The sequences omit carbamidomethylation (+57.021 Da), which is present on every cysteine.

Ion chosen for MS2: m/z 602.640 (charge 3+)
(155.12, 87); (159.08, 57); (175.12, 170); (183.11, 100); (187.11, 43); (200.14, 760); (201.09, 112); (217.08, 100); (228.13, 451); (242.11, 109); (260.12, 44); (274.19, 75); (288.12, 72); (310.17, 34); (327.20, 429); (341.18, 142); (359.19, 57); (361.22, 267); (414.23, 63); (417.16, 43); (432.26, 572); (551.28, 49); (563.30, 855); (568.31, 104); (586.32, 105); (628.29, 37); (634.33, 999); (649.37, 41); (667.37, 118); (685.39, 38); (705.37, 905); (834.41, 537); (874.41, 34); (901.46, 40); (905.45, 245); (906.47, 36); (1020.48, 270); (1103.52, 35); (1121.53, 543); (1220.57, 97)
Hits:
1) NLVSATVTDAEAAMASVR, 99%
Modified residues: none
Chemical formula: C74H128N22O28S
Explained intensity: 93%
Bond coverage: 15 of 17
Organism: Sordaria macrospora
Order not shown by the fragments: N1-L2, A5-T6
Peak identities: {"159.08": "internal SA", "175.12": "y1", "187.11": "internal VS", "200.14": "a2", "201.09": "internal AE", "217.08": "internal TD", "228.13": "b2", "242.11": "internal SAT-18", "260.12": "internal SAT", "274.19": "y2", "288.12": "internal TDA", "310.17": "b3-17", "327.20": "b3", "359.19": "internal VSAT", "361.22": "y3", "414.23": "b4", "417.16": "internal TDAE", "432.26": "y4", "563.30": "y5", "568.31": "b6-18", "586.32": "b6", "634.33": "y6", "667.37": "b7-18", "685.39": "b7", "705.37": "y7", "834.41": "y8", "901.46": "b9", "905.45": "y9", "1020.48": "y10", "1103.52": "y11-18", "1121.53": "y11"}

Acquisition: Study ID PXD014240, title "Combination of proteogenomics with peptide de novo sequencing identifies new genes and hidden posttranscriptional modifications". Sample: Sordaria macrospora. The sample: strain: R19027 (wild type); genotype: wild type; genome: PRJNA391581; material: mycelium; time: 7 days; medium: BMM liquid medium; method: trypsin digestion, pH 8. The proteins underwent trypsin digestion.